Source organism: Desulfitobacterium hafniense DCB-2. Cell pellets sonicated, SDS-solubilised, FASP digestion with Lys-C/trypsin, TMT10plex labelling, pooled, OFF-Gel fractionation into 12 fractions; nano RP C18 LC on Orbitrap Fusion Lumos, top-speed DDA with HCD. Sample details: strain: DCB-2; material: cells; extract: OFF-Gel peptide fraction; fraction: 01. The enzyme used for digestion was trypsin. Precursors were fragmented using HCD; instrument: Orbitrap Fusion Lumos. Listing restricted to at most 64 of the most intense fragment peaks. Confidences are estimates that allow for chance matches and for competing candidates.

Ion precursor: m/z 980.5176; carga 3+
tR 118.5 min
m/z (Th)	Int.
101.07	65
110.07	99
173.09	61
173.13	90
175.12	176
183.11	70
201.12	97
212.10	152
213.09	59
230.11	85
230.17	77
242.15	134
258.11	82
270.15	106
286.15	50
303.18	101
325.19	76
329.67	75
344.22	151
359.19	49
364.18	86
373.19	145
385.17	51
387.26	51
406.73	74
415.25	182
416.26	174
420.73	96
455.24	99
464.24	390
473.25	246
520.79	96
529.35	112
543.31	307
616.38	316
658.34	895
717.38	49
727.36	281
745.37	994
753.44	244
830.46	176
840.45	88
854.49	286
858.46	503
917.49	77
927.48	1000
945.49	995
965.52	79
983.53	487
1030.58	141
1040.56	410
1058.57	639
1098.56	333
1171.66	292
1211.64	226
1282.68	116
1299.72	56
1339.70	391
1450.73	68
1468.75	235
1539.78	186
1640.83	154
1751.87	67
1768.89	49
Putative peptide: (tmt)-NAQDSISLIQTAEGALN(deam)ETHSILQR (0.99)
PTMs: a TMT 6/10/11-plex tag on the N-terminus and deamidation on N17 | Elemental formula: C121[13C]4H208N35[15N]O45 | Share of listed intensity explained: 88% | Bonds covered: 24 of 24 | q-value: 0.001 | Protein: Flagellin (Dhaf_4189, B8FTV4) | Residues: 65-89 | Organism: Desulfitobacterium hafniense
Peak identities:
101.07 → imm Q
110.07 → imm H
173.09 → TA internal
173.13 → SI-CO internal
175.12 → y(1)
183.11 → SI-H2O internal
201.12 → SI internal
212.10 → QT-H2O internal
230.11 → QT internal
230.17 → intact tag
242.15 → IQ internal
258.11 → AEG internal
286.15 → y(2)-NH3
303.18 → y(2)
344.22 → b(1)
387.26 → a(2)
415.25 → b(2)
416.26 → y(3)
529.35 → y(4)
543.31 → b(3)
616.38 → y(5)
658.34 → b(4)
717.38 → a(5)
727.36 → b(5)-H2O
745.37 → b(5)
753.44 → y(6)
830.46 → a(6)
840.45 → b(6)-H2O
854.49 → y(7)
858.46 → b(6)
917.49 → a(7)
927.48 → b(7)-H2O
945.49 → b(7)
965.52 → y(8)-H2O
983.53 → y(8)
1030.58 → a(8)
1040.56 → b(8)-H2O
1058.57 → b(8)
1098.56 → y(9)
1171.66 → b(9)
1211.64 → y(10)
1282.68 → y(11)
1299.72 → b(10)
1339.70 → y(12)
1450.73 → y(13)-H2O
1468.75 → y(13)
1539.78 → y(14)
1640.83 → y(15)
1751.87 → y(16)-NH3
1768.89 → y(16)